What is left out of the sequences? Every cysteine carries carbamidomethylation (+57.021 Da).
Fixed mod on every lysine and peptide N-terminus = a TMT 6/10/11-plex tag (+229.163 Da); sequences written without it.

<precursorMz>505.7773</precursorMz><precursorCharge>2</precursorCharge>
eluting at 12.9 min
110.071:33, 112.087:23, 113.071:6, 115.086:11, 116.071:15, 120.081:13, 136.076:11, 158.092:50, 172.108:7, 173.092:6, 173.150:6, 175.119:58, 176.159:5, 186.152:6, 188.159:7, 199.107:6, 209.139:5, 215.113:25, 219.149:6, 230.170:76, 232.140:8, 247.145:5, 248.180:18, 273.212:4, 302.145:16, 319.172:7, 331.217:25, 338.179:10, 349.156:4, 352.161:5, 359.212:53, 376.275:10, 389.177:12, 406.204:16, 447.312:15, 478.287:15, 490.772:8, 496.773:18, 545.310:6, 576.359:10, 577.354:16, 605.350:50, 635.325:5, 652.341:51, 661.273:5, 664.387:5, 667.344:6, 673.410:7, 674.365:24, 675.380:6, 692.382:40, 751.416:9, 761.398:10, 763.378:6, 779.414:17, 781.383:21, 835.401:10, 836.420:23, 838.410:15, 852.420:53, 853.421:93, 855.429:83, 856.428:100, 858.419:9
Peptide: EFVSSGR
Match confidence: strong
Chemical formula: C41[13C]4H72N11[15N]O14 | Monoisotopic mass: 1009.5395 Da | Error: +0.5 ppm | Share of listed intensity explained: 50% | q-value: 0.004 | Protein: Complement C1r subcomponent-like protein (C1RL, Q9NZP8) | Order taken from the database: F2-V3
Matched peaks: 112.09 is imm. R-NH3, 120.08 is imm. F, 158.09 is y1-NH3, 175.12 is y1, 215.11 is y2-NH3, 219.15 is FV-CO internal, 230.17 is whole tag, 232.14 is y2, 247.15 is FV internal, 302.15 is y3-NH3, 319.17 is y3, 331.22 is a1, 359.21 is b1, 389.18 is y4-NH3, 406.20 is y4, 478.29 is a2, 496.77 is parent-H2O 2+, 577.35 is a3, 605.35 is b3, 652.34 is y6, 664.39 is a4, 674.37 is b4-H2O, 692.38 is b4, 751.42 is a5, 761.40 is b5-H2O, 779.41 is b5

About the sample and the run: In terms of species, the sample is from Homo sapiens. Sample conditions: material: vitreous humor. Proteins were proteolysed with trypsin. Spectra were acquired by HCD fragmentation; the instrument was Orbitrap Exploris 480.